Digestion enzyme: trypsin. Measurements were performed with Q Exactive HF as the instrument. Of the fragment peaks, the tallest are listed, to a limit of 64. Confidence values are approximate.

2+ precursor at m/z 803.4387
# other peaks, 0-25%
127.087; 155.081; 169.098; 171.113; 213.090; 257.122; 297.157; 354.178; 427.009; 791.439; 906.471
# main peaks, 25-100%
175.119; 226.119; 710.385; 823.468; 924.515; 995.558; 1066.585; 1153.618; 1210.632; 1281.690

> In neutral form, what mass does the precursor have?
1604.863 Da, the result of (m/z minus 1.00728) times 2.

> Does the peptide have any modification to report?
Negative.

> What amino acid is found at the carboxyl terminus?
Arginine [R].

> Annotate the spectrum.
175.119	y1
710.385	y6
823.468	y7
924.515	y8
995.558	y9
1066.585	y10
1153.618	y11
1210.632	y12
1281.690	y13
171.113	b2
127.087	internal GP-CO
155.081	internal GP
169.098	internal PA
226.119	internal AGP
297.157	internal AGPA

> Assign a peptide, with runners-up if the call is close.
VAGPAGSAATLSTAYLR
How sure: 0.90

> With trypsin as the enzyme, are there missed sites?
None present.

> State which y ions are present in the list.
y1, y6, y7, y8, y9, y10, y11, y12 and y13.

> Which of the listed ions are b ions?
b2.